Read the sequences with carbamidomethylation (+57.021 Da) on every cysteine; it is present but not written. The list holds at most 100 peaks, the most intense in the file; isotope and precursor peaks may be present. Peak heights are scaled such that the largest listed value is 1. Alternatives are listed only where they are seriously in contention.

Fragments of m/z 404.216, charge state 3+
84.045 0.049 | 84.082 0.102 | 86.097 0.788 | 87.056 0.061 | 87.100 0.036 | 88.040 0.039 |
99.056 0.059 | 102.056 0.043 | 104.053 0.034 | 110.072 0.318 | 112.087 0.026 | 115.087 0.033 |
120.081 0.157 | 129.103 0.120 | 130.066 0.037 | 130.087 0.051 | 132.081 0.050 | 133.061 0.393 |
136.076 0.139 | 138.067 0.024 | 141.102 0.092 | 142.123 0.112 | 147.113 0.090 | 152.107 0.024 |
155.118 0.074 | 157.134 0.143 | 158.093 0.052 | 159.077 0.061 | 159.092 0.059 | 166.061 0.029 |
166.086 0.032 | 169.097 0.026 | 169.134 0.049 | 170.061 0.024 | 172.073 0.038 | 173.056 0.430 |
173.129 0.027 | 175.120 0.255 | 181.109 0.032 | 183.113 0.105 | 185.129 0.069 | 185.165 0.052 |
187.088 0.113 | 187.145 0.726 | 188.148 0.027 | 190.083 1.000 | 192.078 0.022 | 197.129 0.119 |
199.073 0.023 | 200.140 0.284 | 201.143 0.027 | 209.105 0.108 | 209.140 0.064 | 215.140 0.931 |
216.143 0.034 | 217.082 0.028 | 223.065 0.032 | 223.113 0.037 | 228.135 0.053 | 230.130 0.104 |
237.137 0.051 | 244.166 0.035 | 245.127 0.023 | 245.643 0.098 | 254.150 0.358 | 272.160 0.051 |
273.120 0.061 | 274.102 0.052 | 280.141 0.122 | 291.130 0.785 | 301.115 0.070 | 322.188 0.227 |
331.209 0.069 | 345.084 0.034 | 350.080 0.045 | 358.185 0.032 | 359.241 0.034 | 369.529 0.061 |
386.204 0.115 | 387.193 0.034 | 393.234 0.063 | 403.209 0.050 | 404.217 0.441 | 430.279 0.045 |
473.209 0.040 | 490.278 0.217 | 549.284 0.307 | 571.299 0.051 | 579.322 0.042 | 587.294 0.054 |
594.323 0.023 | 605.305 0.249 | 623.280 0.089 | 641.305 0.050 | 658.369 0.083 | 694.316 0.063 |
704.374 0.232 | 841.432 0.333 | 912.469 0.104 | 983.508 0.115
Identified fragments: 175.120 (y1), 322.188 (y2), 490.278 (y4), 245.643 (y4(2+)), 605.305 (y5), 704.374 (y6), 841.432 (y7), 912.469 (y8), 983.508 (y9), 228.135 (b2), 158.093 (y1-NH3), 587.294 (y5-H2O), 87.056 (a1), 200.140 (a2), 404.217 (parent(3+)), 280.141 (AAH internal), 86.097 (imm. L/I), 110.072 (imm. H), 112.087 (imm. R-NH3), 120.081 (imm. F), 87.100 (imm. L/I isotope), 201.143 (a2 isotope)
Candidate sequences: {"NLAAHVS[+27.9949]PAFR": "highly likely, 90%"}
Modifications: formylation on S7 | Molecular formula: C54H83N17O15 | Calculated monoisotopic mass: 1209.6255 Da | Explained intensity: 32% | Bonds covered: 8 of 10 | From protein: Small ribosomal subunit protein uS17 N-terminal domain-containing protein (SMACR_02834, A0A8S8ZVD6) | Protein positions: 111-121 | Observed mass: 1209.626 Da

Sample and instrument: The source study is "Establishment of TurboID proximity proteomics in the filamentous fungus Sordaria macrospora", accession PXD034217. This sample is of Sordaria macrospora origin. Recorded for this sample: material: mycelium; medium: Sordaria Westergaard's medium with 50 nM biotin and 40 mg/L arginine; time: 4 days growth; treatment: biotin boost 10 µM, 30 min; extract: biotin affinity purification (Strep-Tactin). Proteolysis: trypsin. Instrument = Q Exactive HF. Fragment m/z values are singly charged equivalents where a charge could be assigned, and as recorded otherwise.